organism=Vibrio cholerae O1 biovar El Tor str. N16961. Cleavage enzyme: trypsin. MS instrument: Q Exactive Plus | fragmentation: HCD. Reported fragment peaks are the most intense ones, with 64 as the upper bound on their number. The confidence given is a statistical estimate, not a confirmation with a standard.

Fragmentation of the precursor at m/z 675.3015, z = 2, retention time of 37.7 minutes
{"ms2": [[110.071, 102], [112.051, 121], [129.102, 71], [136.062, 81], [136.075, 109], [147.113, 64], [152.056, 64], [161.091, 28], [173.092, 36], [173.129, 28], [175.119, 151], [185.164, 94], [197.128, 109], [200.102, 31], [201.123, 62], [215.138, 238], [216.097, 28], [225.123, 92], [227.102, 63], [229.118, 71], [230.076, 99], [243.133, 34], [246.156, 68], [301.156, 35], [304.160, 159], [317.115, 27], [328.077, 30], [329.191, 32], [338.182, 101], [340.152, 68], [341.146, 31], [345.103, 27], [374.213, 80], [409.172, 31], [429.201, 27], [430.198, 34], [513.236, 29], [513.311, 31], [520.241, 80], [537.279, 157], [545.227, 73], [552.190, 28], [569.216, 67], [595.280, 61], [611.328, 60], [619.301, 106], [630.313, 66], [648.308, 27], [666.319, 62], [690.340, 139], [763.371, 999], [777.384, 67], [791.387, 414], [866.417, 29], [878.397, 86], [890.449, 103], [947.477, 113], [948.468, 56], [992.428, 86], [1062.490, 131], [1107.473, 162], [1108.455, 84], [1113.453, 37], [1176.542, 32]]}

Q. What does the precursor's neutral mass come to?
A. The calculation (m/z − 1.00728) × 2 returns 1348.588 Da.

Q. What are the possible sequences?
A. ELDNDPEYQAR
Assignment confidence: 0.99
Close rivals: -

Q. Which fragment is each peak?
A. y1+ +R = 175.119 | y2+ +A = 246.156 | y3+ +Q = 374.213 | y4+ +Y = 537.279 | y5+ +E = 666.319 | y6+ +P = 763.371 | y7+ +D = 878.397 | y9+ +DN = 1107.473 | b2+ +EL = 243.133 | y5-H2O+ = 648.308 | y9-H2O++ = 545.227 | b2-H2O+ = 225.123 | b3-H2O+ = 340.152 | b5-H2O+ = 569.216 | a2+ = 215.138 | int QA = 200.102 | int LD-CO = 201.123 | int PE = 227.102 | int LD = 229.118 | int DN = 230.076 | int DND = 345.103 | imm. Y = 136.075

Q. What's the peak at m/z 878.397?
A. m/z 878.397: y7+, the last 7 residues (DPEYQAR), charge 1+.

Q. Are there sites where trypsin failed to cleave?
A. No site was missed.

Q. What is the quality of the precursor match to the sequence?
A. m/z (calc) = 675.3020; error = -0.8 ppm.